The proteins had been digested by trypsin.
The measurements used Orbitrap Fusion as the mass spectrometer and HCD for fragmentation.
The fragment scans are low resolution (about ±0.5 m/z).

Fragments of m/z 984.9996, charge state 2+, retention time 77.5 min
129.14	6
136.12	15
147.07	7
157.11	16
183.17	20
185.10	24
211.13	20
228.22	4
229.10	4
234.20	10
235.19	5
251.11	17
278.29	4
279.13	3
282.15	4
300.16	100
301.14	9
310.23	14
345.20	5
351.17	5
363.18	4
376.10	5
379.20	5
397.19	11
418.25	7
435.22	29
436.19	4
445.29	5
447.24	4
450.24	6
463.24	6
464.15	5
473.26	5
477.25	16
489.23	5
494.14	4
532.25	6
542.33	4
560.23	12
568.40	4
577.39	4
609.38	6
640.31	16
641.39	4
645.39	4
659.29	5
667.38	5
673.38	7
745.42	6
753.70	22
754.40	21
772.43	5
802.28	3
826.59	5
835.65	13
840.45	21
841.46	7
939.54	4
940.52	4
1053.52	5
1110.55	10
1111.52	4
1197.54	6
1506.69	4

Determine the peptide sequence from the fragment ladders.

Given a precursor m/z of 984.9996 and a charge of 2+, the neutral mass equals 1967.985 Da.

The y ions, taken from the C-terminus, build up from water plus a proton (19.018):
y1 147.07: +128.05 = K/Q
y2 234.20: +87.13 = S
y3 363.18: +128.98 = E
y4 477.25: +114.07 = N
y5 640.31: +163.06 = Y
y7 840.45: +200.14 = perhaps A + E, or L/I + S, or T + V (order unknown)
y8 939.54: +99.09 = V
y9 1053.52: +113.98 = N
y10 1110.55: +57.03 = G
y11 1197.54: +86.99 = S
y ion 1506.69: +309.15 = a gap (residues unknown)
Between the last y ion and the whole peptide (MH+): 462.30 = a gap (residues unknown)

From the N-terminus, the b series, with one proton (1.007) as its origin:
b2 185.10: +184.09 = perhaps A + L/I, or P + S (order unknown)
b3 300.16: +115.06 = D
b4 463.24: +163.08 = Y
b5 560.23: +96.99 = P
b6 673.38: +113.15 = L/I
b7 772.43: +99.05 = V

So far the sequence reads [184.09 Da]DYPLVSGNV[200.14 Da]YNES(K/Q), with masses in place of the unread parts. Leu and Ile weigh the same, so both are written L.

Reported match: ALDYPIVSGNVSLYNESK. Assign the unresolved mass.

AL accounts for the 184.09 gap (calc. 184.121).
SL accounts for the 200.14 gap (calc. 200.116).
Total: 1967.984 Da calculated, 1967.985 Da from the precursor.

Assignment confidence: very high, 99%
Fragment matches:
* 129.14 = y1-H2O
* 136.12 = immonium Y
* 147.07 = y1
* 157.11 = a2
* 185.10 = b2
* 234.20 = y2
* 282.15 = b3-H2O
* 300.16 = b3
* 345.20 = y3-H2O
* 363.18 = y3
* 435.22 = a4
* 445.29 = b4-H2O
* 463.24 = b4
* 477.25 = y4
* 532.25 = a5
* 542.33 = b5-H2O
* 560.23 = b5
* 640.31 = y5
* 641.39 = y5 13C
* 645.39 = a6
* 673.38 = b6
* 754.40 = b7-H2O
* 772.43 = b7
* 835.65 = y15^2+
* 840.45 = y7
* 939.54 = y8
* 1053.52 = y9
* 1110.55 = y10
* 1197.54 = y11
* 1506.69 = y14